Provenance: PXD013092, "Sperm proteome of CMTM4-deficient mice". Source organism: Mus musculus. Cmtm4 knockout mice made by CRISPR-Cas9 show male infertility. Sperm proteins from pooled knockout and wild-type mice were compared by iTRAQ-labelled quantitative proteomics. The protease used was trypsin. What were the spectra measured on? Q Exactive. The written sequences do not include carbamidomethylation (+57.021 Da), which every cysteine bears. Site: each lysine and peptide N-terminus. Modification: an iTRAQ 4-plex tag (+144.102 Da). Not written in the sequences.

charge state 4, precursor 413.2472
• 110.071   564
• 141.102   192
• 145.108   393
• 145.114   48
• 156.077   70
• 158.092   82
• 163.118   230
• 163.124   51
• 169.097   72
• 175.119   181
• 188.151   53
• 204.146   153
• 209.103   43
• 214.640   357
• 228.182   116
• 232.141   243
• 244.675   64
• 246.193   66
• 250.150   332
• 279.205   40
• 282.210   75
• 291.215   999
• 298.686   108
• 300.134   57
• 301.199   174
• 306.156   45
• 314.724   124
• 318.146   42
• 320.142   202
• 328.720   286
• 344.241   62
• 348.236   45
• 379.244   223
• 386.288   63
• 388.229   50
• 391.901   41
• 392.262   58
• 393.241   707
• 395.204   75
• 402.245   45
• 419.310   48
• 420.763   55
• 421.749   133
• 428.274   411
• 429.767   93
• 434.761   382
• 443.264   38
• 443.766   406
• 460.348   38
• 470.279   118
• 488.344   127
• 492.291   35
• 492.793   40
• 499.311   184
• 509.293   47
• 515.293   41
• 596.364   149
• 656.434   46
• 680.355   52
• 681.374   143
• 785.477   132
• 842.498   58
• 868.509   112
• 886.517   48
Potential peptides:
* AKPAETPAPAHK: very strong
Elemental formula: C66[13C]9H124N19[15N]3O19
Calculated mass: 1648.9626 Da
Mass error: -1.8 ppm
Cleavages seen: 9 of 11
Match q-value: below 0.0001
From protein: Dihydrolipoyllysine-residue succinyltransferase component of 2-oxoglutarate dehydrogenase complex, mitochondrial (Dlst, Q9D2G2)
Position in protein: 154-165
Organism: Mus musculus
Order not fixed by the main ion series: A1-K2, P3-A4
Peaks accounted for:
291.22  y1
393.24  b5 2+
110.07  imm. H
428.27  y2
443.77  b6 2+
145.11  intact tag
434.76  b6-H2O 2+
214.64  y2 2+
328.72  b4 2+
141.10  internal-PA-CO
499.31  y3
596.36  y4
785.48  b5
488.34  b2
868.51  b6-H2O
298.69  y4 2+
169.10  internal-PA
244.68  b2 2+
188.15  a1
886.52  b6
656.43  b4
306.16  internal-PAH
209.10  internal-AH
492.79  b7 2+ M+1
460.35  a2
492.29  b7 2+